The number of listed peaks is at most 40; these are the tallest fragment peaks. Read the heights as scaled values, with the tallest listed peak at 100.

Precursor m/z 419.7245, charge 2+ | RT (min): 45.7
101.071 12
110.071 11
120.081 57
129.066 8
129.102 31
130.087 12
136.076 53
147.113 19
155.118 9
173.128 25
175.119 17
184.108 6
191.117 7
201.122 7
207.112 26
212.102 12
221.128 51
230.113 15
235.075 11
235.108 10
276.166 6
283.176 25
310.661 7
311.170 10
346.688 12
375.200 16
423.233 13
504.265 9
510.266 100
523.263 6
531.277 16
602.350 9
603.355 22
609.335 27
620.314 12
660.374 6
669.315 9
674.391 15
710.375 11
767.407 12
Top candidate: AGTVSFTR [0.99]
Modifications: none
Molecular formula: C36H59N11O12
Monoisotopic mass: 837.4345 Da
Precursor mass error: -0.0 ppm
Intensity explained: 53%
Backbone bonds with an ion: 7 of 7
Precursor neutral mass: 837.434 Da
Stretches of unproven order: none
Fragment ions: a2 (101.071) | immonium F (120.081) | b2 (129.066) | int. TV-CO (173.128) | y1 (175.119) | int. TV (201.122) | int. SF-CO (207.112) | b3-H2O (212.102) | b3 (230.113) | int. SF (235.108) | y2 (276.166) | b4-H2O (311.170) | y6-H2O 2+ (346.688) | y7-H2O 2+ (375.200) | y3 (423.233) | y4 (510.266) | y5 (609.335) | y6 (710.375) | y7 (767.407)

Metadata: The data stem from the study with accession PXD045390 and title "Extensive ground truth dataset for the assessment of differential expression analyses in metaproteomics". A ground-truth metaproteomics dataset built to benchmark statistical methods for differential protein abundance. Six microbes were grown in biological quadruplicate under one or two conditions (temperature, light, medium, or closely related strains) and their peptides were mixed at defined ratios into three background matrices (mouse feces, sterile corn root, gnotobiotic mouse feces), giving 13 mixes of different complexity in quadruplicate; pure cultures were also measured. Protease for the digest: trypsin. Tandem mass spectra were obtained on Orbitrap Exploris 480 by means of HCD fragmentation.